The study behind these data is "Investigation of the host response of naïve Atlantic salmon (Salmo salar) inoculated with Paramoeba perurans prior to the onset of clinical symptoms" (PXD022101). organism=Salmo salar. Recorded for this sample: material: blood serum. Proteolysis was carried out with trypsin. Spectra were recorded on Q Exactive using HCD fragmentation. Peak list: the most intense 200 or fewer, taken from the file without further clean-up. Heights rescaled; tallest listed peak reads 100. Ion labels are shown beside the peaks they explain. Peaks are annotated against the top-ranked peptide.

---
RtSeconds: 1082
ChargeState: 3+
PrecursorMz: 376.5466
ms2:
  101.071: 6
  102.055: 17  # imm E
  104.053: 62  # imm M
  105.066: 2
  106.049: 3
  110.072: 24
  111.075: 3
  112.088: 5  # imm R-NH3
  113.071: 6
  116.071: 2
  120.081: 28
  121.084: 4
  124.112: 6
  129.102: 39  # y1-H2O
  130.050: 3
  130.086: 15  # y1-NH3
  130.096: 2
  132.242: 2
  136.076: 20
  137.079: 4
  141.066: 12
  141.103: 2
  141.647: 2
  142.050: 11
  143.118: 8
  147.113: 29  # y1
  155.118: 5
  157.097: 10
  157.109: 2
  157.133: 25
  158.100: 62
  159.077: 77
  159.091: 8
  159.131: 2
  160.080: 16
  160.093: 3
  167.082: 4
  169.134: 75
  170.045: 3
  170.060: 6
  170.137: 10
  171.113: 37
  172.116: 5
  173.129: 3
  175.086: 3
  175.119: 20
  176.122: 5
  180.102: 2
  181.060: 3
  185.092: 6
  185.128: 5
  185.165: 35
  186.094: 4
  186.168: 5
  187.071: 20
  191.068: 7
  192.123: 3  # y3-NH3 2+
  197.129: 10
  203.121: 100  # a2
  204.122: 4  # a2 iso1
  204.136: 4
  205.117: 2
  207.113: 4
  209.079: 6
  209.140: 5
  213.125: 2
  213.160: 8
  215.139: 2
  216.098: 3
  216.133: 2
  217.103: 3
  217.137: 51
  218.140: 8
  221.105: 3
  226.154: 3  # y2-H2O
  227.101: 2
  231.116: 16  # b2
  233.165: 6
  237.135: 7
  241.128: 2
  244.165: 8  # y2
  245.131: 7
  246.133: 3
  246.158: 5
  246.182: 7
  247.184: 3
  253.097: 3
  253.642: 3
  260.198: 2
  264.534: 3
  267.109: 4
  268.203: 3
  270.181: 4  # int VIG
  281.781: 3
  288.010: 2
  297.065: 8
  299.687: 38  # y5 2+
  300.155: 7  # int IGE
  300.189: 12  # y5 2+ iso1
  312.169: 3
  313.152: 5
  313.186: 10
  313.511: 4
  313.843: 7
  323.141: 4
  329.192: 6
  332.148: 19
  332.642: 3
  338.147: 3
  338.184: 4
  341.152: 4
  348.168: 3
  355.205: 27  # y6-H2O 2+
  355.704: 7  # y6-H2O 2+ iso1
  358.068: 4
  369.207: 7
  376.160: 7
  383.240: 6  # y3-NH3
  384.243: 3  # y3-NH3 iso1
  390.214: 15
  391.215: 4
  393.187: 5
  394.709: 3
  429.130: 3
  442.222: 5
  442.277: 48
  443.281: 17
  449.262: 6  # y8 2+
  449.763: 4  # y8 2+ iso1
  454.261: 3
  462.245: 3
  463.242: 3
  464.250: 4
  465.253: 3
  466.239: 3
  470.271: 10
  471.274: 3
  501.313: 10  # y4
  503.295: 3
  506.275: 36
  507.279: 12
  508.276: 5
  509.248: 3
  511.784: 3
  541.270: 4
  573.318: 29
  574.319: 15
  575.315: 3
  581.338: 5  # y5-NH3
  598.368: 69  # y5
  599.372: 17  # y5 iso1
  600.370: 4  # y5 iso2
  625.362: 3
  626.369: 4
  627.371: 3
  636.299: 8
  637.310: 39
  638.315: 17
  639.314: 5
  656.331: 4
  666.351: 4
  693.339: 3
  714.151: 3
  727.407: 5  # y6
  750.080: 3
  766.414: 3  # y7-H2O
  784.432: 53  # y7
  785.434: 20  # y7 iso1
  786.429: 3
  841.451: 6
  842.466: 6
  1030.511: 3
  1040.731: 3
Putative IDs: {"MVIGEPTRPK": "99%"}
Molecular formula: C49H86N14O14S
Calculated mass: 1126.6169 Da
Precursor error: +1.0 ppm
Matched intensity: 32%
From protein: Prosaposin (LOC106585263, A0A1S3PGL1)
Taxon: Salmo salar
Observed mass: 1126.618 Da
Specificity: one end was not made by the enzyme
Order taken from the database: M1-V2, T7-R8